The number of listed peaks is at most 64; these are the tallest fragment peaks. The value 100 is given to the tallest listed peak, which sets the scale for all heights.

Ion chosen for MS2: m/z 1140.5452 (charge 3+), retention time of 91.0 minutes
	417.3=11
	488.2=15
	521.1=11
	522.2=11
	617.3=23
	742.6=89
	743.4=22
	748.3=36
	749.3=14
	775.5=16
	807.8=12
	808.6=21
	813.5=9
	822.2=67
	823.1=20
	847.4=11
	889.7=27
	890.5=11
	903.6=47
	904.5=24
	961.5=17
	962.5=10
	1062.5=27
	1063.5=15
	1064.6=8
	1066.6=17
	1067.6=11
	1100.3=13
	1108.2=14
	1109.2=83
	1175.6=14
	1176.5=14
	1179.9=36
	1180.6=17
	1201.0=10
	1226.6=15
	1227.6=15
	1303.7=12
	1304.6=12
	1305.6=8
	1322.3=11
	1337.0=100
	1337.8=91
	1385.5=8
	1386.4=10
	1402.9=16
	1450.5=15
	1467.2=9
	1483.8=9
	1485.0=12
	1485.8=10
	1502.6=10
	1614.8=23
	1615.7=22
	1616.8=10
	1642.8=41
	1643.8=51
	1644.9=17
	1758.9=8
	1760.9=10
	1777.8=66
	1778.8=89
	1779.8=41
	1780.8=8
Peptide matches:
1) (+304.21)-EEVLQYC(+57.02)QEMYPELQITNVMEANQR, probability 0.99
Mods: a TMTpro tag on the N-terminus and carbamidomethylation on C7 | Intensity explained: 60% | Protein: Amyloid beta precursor like protein 2 (APLP2, Q06481) | Species: Homo sapiens | Measured neutral mass: 3418.614 Da
What each peak is: b19 2+ (1337.0), b9 2+ (742.6), b11 13C (1778.8), y14 2+ (822.2), b11 (1777.8), y14 13C (1643.8), y15 2+ (903.6), y14 (1642.8), y6 (748.3), b16 2+ (1179.9), y9 (1062.5), b10 (1614.8), y5 (617.3), b10 13C (1615.7), y8 (961.5), b6 (1066.6), b4 (775.5), y9 13C (1063.5), y4 (488.2), b7 (1226.6), y6 13C (749.3), y10 (1175.6), y11 (1303.7), y11 13C (1304.6), y3 (417.3), y7 (847.4), b6 13C (1067.6), y8 13C (962.5), b11-NH3 (1760.9), b9 (1483.8)

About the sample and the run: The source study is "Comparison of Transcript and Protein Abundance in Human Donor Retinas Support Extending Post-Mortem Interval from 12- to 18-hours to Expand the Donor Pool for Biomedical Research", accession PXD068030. The sample material stems from Homo sapiens. Recorded for this sample: material: retina (macular punch inferior to fovea); mixed in multiplex: post-mortem interval 12 h and 18 h, 7 donors; fraction: high pH fraction 23% acetonitrile. The peptides come from proteins digested with trypsin. For these measurements the instrument was Orbitrap Eclipse and fragmentation was done by CID. Low-resolution MS/MS; allow 0.5 m/z on fragment masses.